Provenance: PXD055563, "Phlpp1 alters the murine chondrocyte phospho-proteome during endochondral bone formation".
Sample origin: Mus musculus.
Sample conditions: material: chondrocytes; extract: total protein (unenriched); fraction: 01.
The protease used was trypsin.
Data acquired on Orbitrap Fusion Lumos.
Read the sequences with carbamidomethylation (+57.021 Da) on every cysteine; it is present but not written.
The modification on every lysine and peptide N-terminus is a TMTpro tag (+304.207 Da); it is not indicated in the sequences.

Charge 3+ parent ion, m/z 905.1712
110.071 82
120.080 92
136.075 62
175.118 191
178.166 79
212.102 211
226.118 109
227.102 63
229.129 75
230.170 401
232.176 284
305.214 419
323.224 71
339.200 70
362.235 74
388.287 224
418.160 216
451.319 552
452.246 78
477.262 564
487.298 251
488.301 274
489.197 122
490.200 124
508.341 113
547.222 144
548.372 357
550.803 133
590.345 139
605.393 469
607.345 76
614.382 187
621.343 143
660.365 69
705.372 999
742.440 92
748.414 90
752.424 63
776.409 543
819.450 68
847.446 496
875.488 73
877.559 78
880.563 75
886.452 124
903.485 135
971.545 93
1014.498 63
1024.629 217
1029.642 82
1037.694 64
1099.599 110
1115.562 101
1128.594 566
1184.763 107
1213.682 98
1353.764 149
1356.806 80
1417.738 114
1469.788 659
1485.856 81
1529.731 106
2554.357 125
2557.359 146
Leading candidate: GDLDAAGPNLEGDFKGPK (99%)
Formula: C102[13C]21H196N24[15N]6O37
Precursor mass error: +0.5 ppm
Intensity explained: 48%
Precursor neutral mass: 2712.492 Da
Assignments: 120.080 imm(F); 212.102 int(PN); 226.118 int(AGP); 305.214 intact tag; 362.235 b1; 451.319 y1; 477.262 b2; 548.372 y2; 590.345 b3; 605.393 y3; 705.372 b4; 748.414 a5; 752.424 int(GDFK); 776.409 b5; 819.450 a6; 847.446 b6; 886.452 b7-H2O; 1037.694 y4; 1115.562 b9; 1184.763 y5; 1356.806 y7; 1485.856 y8; 1529.731 b13
Probable second peptide in the scan: RSEPEPQILDFQTQQYK, 3+, precursor 905.83. Ions: 614.382 y2; 742.440 y3; 903.485 b5; 971.545 y5; 1099.599 y6; 1128.594 b7; 1469.788 b10